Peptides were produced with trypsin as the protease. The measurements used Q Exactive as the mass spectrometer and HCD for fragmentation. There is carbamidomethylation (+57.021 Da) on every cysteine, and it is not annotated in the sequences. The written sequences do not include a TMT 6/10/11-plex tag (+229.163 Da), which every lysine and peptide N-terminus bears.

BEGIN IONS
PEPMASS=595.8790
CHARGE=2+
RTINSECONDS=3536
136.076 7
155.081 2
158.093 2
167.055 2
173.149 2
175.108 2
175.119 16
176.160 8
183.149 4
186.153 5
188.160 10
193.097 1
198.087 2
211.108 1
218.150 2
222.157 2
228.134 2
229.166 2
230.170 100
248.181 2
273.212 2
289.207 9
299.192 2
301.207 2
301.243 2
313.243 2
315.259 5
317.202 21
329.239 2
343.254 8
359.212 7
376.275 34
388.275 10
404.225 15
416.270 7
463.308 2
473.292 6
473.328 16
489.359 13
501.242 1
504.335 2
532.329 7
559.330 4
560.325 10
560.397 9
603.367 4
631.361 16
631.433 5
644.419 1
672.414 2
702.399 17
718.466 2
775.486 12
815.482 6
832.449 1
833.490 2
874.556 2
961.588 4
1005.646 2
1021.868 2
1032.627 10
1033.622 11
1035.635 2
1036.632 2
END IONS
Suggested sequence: SVGSAALK (0.99)
Modified residues: only the fixed ones | Chemical formula: C47[13C]8H97N11[15N]2O15 | Matched intensity: 61% | Bond coverage: 7 of 7
Marked peaks:
- 376.275: y1
- 489.359: y2
- 560.397: y3
- 631.433: y4
- 718.466: y5
- 775.486: y6
- 874.556: y7
- 317.202: b1
- 416.270: b2
- 473.292: b3
- 560.325: b4
- 631.361: b5
- 702.399: b6
- 815.482: b7
- 289.207: a1
- 388.275: a2
- 532.329: a4
- 603.367: a5
- 230.170: intact tag